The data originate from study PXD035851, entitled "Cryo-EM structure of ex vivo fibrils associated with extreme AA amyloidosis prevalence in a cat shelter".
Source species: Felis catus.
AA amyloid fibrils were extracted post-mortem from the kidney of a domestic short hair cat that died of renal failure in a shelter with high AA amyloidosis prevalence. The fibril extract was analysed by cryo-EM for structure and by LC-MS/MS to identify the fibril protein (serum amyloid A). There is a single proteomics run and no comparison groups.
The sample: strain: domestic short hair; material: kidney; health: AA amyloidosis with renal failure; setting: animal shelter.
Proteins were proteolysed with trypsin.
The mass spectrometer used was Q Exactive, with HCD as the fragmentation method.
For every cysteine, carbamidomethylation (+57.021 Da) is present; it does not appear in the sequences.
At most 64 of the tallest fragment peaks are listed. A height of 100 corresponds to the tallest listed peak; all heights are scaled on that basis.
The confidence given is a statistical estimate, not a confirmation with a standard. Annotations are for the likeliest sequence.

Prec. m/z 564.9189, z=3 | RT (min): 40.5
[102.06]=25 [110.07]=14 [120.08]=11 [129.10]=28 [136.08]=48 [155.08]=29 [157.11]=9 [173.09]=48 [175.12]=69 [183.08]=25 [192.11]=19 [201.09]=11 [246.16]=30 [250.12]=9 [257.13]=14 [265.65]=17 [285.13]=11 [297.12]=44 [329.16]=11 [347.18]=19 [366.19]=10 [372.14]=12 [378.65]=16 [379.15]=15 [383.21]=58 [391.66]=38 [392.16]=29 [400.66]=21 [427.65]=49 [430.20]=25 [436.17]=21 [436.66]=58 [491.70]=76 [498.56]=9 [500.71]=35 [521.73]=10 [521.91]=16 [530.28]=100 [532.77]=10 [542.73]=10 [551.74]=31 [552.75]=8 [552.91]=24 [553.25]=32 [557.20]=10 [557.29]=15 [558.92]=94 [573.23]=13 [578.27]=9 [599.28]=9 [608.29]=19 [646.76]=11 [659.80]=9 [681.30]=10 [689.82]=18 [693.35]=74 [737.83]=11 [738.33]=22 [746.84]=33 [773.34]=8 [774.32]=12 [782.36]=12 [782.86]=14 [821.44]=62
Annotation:
102.06  a1
110.07  H immonium
120.08  F immonium
136.08  Y immonium
157.11  y1-18
173.09  a2
175.12  y1
183.08  b2-18
192.11  y3^2
201.09  b2
246.16  y2
265.65  y4^2
285.13  internal-FH
297.12  b3-18
347.18  y5^2
366.19  y3-17
383.21  y3
491.70  b9-18^2
500.71  b9^2
521.91  y13^3
530.28  y4
542.73  y9-18^2
551.74  y9^2
558.92  p-18^3
573.23  b10-18^2
599.28  y10-18^2
608.29  y10^2
646.76  b11-18^2
681.30  y11-17^2
689.82  y11^2
693.35  y5
737.83  y12-18^2
738.33  y12-17^2
746.84  y12^2
773.34  y13-18^2
782.36  y13^2
782.86  y13^2 iso1
821.44  y6
Candidate: EANYIGADKYFHAR and a calcium ion in place of two protons (+37.947 Da), position not fixed by the fragments (0.90)